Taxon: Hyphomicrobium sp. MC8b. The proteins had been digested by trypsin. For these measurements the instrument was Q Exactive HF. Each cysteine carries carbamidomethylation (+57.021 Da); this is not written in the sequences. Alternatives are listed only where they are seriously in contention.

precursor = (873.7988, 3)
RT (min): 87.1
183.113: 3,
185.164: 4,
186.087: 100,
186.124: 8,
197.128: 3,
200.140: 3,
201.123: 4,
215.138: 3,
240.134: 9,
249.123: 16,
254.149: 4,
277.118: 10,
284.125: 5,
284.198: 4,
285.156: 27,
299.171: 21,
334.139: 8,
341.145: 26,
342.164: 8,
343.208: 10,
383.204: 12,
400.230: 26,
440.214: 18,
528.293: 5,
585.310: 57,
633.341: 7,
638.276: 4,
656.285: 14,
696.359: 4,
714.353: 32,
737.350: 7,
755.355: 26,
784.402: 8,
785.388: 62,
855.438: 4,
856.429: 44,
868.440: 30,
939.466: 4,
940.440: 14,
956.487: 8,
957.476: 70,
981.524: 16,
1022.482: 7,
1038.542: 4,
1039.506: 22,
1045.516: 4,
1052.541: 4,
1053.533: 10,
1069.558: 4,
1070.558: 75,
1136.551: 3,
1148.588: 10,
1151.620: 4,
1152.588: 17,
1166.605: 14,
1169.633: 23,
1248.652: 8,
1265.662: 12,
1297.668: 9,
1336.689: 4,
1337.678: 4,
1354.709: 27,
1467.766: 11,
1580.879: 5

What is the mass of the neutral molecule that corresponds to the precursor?
By the relation M = (m/z − 1.00728) × 3, M is 2618.375 Da.

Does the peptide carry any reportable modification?
Yes, modified as follows: deamidation on Q21.

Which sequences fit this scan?
ANVPAGDVSEVILGQVLTAAQ(+0.98)GQGPAR (prob. 0.99)

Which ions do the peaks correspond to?
b2 (186.087), y11 (1070.558), y10 (957.476), y8 (785.388), y6 (585.310), y9 (856.429), y7 (714.353), y14 (1354.709), b3 (285.156), y4 (400.230), PAGD internal (341.145), y12 (1169.633), b11 (1039.506), LGQ internal (299.171), PAGDV internal (440.214), b12 (1152.588), b10 (940.440), b13 (1265.662), y4-NH3 (383.204), y11-NH3 (1053.533), y3 (343.208), b13-NH3 (1248.652), b11-NH3 (1022.482), y16 (1580.879), y5 (528.293), y11-H2O (1052.541), ILG internal (284.198), y10-H2O (939.466), y14-NH3 (1337.678), y14-H2O (1336.689), y12-H2O (1151.620), VP internal (197.128), LT internal (215.138)